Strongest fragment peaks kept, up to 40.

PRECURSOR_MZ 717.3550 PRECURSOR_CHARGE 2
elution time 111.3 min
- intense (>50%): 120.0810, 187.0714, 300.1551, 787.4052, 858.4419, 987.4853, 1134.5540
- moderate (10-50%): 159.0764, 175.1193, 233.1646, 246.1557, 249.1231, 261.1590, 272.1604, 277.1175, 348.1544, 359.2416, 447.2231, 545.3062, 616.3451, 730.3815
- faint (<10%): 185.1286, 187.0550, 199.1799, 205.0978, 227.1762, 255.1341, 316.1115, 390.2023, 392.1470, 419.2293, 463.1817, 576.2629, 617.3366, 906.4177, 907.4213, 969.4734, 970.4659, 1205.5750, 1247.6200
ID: DALFEAGNAGEIAR, 99%
Chemical formula: C61H96N18O22 | Theoretical neutral mass: 1432.6947 Da | Error: +0.6 ppm | Backbone bonds with an ion: 11 of 13 | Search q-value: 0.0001 | Order not fixed by the main ion series: D1-A2, G10-E11
Fragment ions:
y1+	175.1193
y2+	246.1557
y3+	359.2416
y5+	545.3062
y6+	616.3451
y7+	730.3815
y8+	787.4052
y9+	858.4419
y10+	987.4853
y11+	1134.5540
b2+	187.0714
b3+	300.1551
b4+	447.2231
b5+	576.2629
y10-H2O+	969.4734
y10-NH3+	970.4659
a2+	159.0764
a3+	272.1604
a4+	419.2293
internal AL	185.1286
internal LF-CO	233.1646
internal FE-CO	249.1231
internal LF	261.1590
internal FE	277.1175
internal FEA	348.1544
internal LFE	390.2023
imm F	120.0810

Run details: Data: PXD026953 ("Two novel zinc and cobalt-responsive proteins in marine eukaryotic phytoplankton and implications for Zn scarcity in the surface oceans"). Conditions of this sample: organism: Thalassiosira pseudonana; strain: CCMP1335; material: whole cells; treatment: zinc added (no cobalt); time: log phase; medium: EDTA-buffered trace metal seawater medium. Protease for the digest: trypsin. MS instrument: Q Exactive.